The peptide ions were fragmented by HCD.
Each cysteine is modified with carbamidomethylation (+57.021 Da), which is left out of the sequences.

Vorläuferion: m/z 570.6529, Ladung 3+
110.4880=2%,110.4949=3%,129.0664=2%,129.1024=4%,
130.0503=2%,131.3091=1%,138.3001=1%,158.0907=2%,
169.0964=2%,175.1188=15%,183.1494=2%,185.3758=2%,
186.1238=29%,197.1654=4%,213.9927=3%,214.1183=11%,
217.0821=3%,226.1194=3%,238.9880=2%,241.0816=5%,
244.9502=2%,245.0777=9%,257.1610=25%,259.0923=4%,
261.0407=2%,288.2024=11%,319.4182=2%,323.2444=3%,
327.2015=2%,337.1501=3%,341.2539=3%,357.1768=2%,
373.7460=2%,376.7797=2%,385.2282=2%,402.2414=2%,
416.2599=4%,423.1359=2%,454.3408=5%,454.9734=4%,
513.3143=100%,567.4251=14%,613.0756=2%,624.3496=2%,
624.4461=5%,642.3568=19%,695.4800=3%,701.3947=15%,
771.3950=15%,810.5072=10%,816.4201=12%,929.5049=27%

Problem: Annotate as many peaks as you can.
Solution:
y_1: 175.1188
y_2: 288.2024
y_3: 416.2599
y_4: 513.3143
y_4^2: 257.1610
y_5: 642.3568
y_6: 771.3950
b_3: 341.2539
b_4: 454.3408
b_5: 567.4251
b_6: 624.4461
b_7: 695.4800
b_8: 810.5072
y_1-17: 158.0907
y_5-18: 624.3496
b_3-18: 323.2444
GA internal: 129.0664
DE-28 internal: 217.0821
PQ internal: 226.1194
EE-18 internal: 241.0816
DE internal: 245.0777
EE internal: 259.0923
LGAD internal: 357.1768

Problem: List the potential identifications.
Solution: KLVLLGADEEEPQLR (99%)

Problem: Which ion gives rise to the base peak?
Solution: The ion observed at m/z 513.3143 is y_4. It represents the last 4 residues (PQLR), charge 1+.